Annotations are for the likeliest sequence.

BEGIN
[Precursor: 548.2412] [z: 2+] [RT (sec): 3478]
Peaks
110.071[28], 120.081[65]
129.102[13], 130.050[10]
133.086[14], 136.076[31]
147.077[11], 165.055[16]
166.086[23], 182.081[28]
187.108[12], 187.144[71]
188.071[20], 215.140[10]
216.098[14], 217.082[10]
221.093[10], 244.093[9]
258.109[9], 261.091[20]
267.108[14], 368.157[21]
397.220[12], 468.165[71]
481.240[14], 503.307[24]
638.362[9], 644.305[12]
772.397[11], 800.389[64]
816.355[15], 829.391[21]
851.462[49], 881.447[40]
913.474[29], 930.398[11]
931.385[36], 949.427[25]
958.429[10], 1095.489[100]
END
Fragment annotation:
y1	166.09
b3	368.16
b4	481.24
b5	644.31
b7	816.36
b8	930.40
H immonium	110.07
F immonium	120.08
Y immonium	136.08
Proposed peptides:
1. TEHIYGDNF (almost certain)
Molecular formula: C49H66N12O17 | Theoretical neutral mass: 1094.4669 Da | Precursor mass error: +0.9 ppm | Bond coverage: 5 of 8 | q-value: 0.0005 | Protein: Ubiquitin-like modifier-activating enzyme 7 (UBA7, P41226) | Residues: 520-528

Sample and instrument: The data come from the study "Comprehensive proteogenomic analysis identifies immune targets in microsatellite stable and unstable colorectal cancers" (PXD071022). The biological source of the sample is Homo sapiens. Sample details: material: primary tumor tissue (large intestine); clinical group: colorectal adenocarcinoma; extract: HLA class I peptides (W6/32 immunoprecipitation). The samples were not digested with a protease. Run on Orbitrap Ascend.